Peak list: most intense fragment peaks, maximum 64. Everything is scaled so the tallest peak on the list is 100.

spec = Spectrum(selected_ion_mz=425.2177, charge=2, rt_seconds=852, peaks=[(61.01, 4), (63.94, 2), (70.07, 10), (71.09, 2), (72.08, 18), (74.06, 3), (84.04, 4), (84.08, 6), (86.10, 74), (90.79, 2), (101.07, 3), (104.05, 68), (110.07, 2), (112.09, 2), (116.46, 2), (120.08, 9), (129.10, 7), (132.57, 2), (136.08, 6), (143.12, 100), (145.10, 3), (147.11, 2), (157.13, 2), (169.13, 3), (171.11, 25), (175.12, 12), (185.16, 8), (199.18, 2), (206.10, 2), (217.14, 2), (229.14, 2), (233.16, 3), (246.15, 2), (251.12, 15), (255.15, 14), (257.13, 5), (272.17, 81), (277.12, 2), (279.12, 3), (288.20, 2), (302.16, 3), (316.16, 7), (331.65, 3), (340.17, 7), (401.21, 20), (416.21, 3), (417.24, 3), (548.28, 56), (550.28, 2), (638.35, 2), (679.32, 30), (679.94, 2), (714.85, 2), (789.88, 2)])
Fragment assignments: y1 +R (175.12), y2 +P (272.17), y3 +E (401.21), y4 +F (548.28), y5 +M (679.32), y5++ (340.17), b2 +GL (171.11), b3 +M (302.16), y2-NH3 (255.15), y5-NH3++ (331.65), a2 (143.12), precursor-H2O++ (416.21), int(MF-CO) (251.12), int(FE) (277.12), int(MF) (279.12), P immonium (70.07), E-H2O immonium (84.04), L/I immonium (86.10), M immonium (104.05), R-NH3 immonium (112.09), F immonium (120.08)
Call: GLMFEPR, fairly confident
PTMs: none | Formula: C38H60N10O10S | Calculated mass: 848.4215 Da | Explained intensity: 82% | Cleavages seen: 5 of 6 | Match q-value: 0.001 | Order not shown by the fragments: G1-L2

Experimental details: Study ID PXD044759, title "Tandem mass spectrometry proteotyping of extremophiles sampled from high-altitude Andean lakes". Sample conditions: organism: unclassified Chromatiaceae bacterium; strain: isolate SS13; material: cells. The digestion used trypsin. Recorded on Q Exactive HF.